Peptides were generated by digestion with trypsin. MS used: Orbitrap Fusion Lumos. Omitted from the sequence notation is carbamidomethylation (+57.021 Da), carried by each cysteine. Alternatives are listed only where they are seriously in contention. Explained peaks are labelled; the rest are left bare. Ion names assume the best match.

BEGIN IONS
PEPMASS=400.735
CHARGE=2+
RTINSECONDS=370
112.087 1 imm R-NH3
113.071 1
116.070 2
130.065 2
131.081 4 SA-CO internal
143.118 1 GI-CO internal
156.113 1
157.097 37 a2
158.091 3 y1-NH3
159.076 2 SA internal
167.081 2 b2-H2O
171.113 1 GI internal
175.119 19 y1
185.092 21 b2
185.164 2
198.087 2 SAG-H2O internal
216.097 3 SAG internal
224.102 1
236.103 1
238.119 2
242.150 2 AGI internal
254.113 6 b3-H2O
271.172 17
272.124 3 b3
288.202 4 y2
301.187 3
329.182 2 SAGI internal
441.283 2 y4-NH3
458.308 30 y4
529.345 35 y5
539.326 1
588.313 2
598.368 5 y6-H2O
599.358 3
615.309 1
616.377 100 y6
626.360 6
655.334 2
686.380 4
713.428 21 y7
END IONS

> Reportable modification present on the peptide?
No.

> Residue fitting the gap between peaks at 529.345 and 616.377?
The spacing comes out at 87.032. That corresponds to serine (S), residue mass 87.032.

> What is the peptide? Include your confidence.
#1 SPSAGILR - very strong, 99%

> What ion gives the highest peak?
Ion: y6. m/z: 616.377. Corresponds to the last 6 residues (SAGILR), charge 1+.